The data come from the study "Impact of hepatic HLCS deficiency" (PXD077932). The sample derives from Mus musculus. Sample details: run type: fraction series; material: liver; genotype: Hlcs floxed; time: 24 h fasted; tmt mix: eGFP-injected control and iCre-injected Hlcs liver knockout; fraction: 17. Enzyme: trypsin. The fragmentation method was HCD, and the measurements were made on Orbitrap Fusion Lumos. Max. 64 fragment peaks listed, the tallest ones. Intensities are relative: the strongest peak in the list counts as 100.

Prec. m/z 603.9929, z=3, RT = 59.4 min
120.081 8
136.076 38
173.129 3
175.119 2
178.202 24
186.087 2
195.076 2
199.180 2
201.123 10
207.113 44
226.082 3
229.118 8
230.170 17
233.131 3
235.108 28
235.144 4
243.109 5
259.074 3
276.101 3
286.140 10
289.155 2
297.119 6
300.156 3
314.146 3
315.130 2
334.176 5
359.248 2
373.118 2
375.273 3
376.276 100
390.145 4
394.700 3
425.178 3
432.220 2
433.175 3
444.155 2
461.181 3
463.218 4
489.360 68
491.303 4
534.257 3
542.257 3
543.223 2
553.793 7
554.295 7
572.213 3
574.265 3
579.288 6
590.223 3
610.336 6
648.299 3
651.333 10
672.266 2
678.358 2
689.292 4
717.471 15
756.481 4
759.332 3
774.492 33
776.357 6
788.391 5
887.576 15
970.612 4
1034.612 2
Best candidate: AYVEANQM[Oxidation]LGDLIK[TMT6plex]
Confidence: very strong, 99%
Modified residues: oxidation on M8 and a TMT 6/10/11-plex tag on K14
Error: +1.3 ppm
Cleavages seen: 11 of 13
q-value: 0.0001
Neutral mass: 1808.957 Da
Order not shown by the fragments: A1-Y2, D11-L12
Identified fragments: 376.276 -> y1; 489.360 -> y2; 717.471 -> y4; 774.492 -> y5; 887.576 -> y6; 1034.612 -> y7; 235.108 -> b2; 334.176 -> b3; 463.218 -> b4; 534.257 -> b5; 648.299 -> b6; 776.357 -> b7; 359.248 -> y1-NH3; 756.481 -> y5-H2O; 970.612 -> y7-CH4SO; 759.332 -> b7-NH3; 207.113 -> a2; 186.087 -> internal AN; 201.123 -> internal VE-CO; 229.118 -> internal VE; 243.109 -> internal NQ; 276.101 -> internal QM[Oxidation]; 286.140 -> internal LGD; 297.119 -> internal EAN-H2O; 300.156 -> internal VEA; 314.146 -> internal ANQ; 315.130 -> internal EAN; 390.145 -> internal NQM[Oxidation]; 433.175 -> internal M[Oxidation]LGD; 461.181 -> internal ANQM[Oxidation]; 136.076 -> imm(Y); 230.170 -> whole tag